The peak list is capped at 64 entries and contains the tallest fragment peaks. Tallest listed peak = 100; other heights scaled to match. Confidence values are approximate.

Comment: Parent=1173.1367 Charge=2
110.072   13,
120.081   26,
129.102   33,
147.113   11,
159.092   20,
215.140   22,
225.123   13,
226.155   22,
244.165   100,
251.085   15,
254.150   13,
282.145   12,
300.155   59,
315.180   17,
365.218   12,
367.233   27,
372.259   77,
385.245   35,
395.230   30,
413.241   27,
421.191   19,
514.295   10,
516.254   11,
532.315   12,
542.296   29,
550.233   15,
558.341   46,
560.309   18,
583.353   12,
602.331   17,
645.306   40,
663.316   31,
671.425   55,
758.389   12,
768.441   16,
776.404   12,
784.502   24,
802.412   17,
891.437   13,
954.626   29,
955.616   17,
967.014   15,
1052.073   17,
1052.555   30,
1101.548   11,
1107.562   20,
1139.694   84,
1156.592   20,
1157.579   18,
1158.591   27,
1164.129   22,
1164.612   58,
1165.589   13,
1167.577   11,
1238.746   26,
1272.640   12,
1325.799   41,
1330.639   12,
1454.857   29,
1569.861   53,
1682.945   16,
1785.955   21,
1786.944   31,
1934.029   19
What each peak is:
- y2, 244.165
- y10, 1139.694
- y3, 372.259
- b3, 300.155
- precursor-NH3++, 1164.612
- y5, 671.425
- y14, 1569.861
- y4, 558.341
- y12, 1325.799
- b6-H2O, 645.306
- a4, 385.245
- y1-H2O, 129.102
- b6, 663.316
- y16 M+1, 1786.944
- b4-H2O, 395.230
- b5-H2O, 542.296
- y13, 1454.857
- y8, 954.626
- b4, 413.241
- imm(F), 120.081
- y11, 1238.746
- y6, 784.502
- precursor-H2O++, 1164.129
- a2, 215.140
- y2-H2O, 226.155
- y16, 1785.955
- imm(W), 159.092
- internal-GLFC, 421.191
- b5, 560.309
- y19++, 1052.073
- internal-WK, 315.180
- y15, 1682.945
- internal-FC, 251.085
- y17++, 967.014
- b8, 891.437
- b2-H2O, 225.123
- b3-H2O, 282.145
- b7, 776.404
- a5, 532.315
- b7-H2O, 758.389
- y1, 147.113
Assignment: ELGLFCIDESVGQGLILWKPK - high, 99%
Molecular formula: C109H173N25O30S | Calculated monoisotopic mass: 2344.2501 Da | Backbone bonds with an ion: 17 of 20 | Source protein: Threonine--tRNA ligase (thrS, B2UMJ4) | Residues: 210-230 | Organism: Akkermansia muciniphila | Stretches of unproven order: E1-L2, G12-Q13, G14-L15

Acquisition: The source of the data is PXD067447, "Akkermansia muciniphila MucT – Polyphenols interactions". The sample was taken from Akkermansia muciniphila ATCC BAA-835. Sample conditions: strain: MucT (ATCC BAA-835); material: cells; medium: basal medium; treatment: vehicle control; time: 12 h. Digest: trypsin. Spectra from Orbitrap Exploris 480, fragmentation method HCD.